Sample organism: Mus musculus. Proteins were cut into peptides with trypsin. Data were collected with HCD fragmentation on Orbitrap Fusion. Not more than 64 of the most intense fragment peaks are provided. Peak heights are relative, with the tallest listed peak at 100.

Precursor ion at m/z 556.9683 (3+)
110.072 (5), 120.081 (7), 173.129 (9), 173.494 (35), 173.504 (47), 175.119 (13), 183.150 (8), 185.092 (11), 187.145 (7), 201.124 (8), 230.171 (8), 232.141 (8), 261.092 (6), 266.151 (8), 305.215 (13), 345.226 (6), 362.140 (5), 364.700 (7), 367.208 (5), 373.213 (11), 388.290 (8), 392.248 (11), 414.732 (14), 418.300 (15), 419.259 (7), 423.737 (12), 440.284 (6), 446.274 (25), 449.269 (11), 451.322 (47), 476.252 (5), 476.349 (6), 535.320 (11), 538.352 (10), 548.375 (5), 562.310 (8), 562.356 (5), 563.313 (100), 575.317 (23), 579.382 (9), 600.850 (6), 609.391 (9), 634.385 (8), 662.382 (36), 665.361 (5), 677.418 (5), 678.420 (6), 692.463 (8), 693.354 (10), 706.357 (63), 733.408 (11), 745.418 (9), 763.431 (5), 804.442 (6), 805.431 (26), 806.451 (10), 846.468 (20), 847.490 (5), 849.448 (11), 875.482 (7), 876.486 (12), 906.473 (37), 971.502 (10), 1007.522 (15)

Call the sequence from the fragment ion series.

The precursor sits at m/z 556.9683 with charge 3+, so the neutral mass is 1667.883 Da.

Reading the y ions from the C-terminus, with water plus a proton (19.018) as the start:
y1 175.119: +156.101 = R
y2 232.141: +57.022 = G
y3 345.226: +113.085 = L/I
y4 446.274: +101.048 = T
y5 575.317: +129.043 = E
y6 706.357: +131.040 = M
y7 805.431: +99.074 = V
y8 906.473: +101.042 = T
y9 1007.522: +101.049 = T
Going from the last y ion to the whole peptide (MH+): 661.37 = a gap of unknown composition

For the b series, read from the N-terminus and start from a proton (1.007):
b1 392.248: +391.241 = S with the terminal +304.21
b2 449.269: +57.021 = G
b3 563.313: +114.044 = N
b4 662.382: +99.069 = V
b5 763.431: +101.049 = T

For the matched peptide, (+304.21)-SGNVTTVMETIGR, the calculated mass is 1667.884 Da. These steps cannot tell L from I.

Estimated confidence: secure
Annotated peaks:
y1: 175.119
y2: 232.141
y3: 345.226
y4: 446.274
y5: 575.317
y6: 706.357
y7: 805.431
y8: 906.473
y9: 1007.522
b1: 392.248
b2: 449.269
b3: 563.313
b4: 662.382
b5: 763.431
b5-H2O: 745.418
b6-H2O: 846.468
a3: 535.320
a4: 634.385
int(VT-CO): 173.129
int(VT): 201.124
int(ME): 261.092
int(MET): 362.140
cleaved tag: 305.215